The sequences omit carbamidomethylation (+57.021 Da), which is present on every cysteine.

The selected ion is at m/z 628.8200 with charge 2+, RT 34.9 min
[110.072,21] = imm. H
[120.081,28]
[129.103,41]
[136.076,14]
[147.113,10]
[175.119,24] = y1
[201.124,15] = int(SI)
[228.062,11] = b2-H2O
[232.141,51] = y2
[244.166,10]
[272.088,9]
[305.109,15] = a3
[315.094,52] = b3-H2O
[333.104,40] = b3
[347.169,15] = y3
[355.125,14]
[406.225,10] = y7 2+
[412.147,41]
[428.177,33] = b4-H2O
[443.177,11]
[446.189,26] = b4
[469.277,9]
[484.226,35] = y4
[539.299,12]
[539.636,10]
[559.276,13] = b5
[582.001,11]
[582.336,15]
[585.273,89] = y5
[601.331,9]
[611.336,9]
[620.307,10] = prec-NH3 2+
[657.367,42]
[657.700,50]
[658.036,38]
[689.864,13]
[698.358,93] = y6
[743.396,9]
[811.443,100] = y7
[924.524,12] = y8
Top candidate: [Carbamyl]-SDSILLTHDGR
P(correct): 90%
Other possibilities: none
PTMs: carbamylation on the N-terminus; Calculated monoisotopic mass: 1255.6157 Da; Precursor error: +7.8 ppm; Intensity explained: 62%; Bonds covered: 8 of 10; Residues the ladder does not order: S1-S3

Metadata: The material is from Homo sapiens. Digestion enzyme: trypsin. Fragmentation used: HCD.